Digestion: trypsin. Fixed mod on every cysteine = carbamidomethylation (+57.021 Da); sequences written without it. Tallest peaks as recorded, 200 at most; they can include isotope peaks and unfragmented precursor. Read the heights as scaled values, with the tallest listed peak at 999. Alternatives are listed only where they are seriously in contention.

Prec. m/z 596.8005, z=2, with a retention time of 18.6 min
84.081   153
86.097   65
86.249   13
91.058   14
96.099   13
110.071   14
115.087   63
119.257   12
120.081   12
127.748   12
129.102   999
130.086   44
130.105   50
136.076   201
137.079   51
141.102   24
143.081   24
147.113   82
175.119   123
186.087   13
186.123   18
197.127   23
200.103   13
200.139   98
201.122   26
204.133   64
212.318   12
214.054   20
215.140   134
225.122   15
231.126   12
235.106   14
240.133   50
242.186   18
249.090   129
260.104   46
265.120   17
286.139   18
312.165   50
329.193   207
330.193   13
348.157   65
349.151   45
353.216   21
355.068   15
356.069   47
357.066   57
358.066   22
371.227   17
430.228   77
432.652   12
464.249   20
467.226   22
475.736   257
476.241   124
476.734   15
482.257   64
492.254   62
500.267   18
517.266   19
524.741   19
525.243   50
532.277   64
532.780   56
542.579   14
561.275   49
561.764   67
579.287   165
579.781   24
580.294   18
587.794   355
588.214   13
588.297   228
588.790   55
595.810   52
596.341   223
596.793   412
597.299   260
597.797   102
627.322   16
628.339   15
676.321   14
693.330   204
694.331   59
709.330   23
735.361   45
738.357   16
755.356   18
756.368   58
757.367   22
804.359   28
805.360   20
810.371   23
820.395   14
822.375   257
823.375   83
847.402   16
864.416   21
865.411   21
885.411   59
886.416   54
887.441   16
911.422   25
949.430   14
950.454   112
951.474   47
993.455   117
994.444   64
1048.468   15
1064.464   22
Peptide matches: {"ELKENSYPGR": "99%"}
Modified residues: none; Calculated monoisotopic mass: 1191.5884 Da; Mass error: -1.6 ppm; Explained intensity: 44%; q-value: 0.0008
Peak assignments: 175.119 = y1, 329.193 = y3, 492.254 = y4, 579.287 = y5, 693.330 = y6, 822.375 = y7, 950.454 = y8, 475.736 = y8++, 532.277 = y9++, 371.227 = b3, 500.267 = b4, 864.416 = b7, 312.165 = y3-NH3, 561.275 = y5-H2O, 804.359 = y7-H2O, 467.226 = y8-NH3++, 225.122 = b2-H2O, 353.216 = b3-H2O, 482.257 = b4-H2O, 215.140 = a2, 587.794 = precursor-H2O++, 242.186 = int. LK, 348.157 = int. SYP, 84.081 = immonium K-NH3, 86.097 = immonium L/I, 136.076 = immonium Y, 137.079 = immonium Y 13C, 330.193 = y3 13C, 476.241 = y8++ 13C, 532.780 = y9++ 13C, 580.294 = y5 13C, 588.297 = precursor-H2O++ 13C, 694.331 = y6 13C, 805.360 = y7-H2O 13C, 823.375 = y7 13C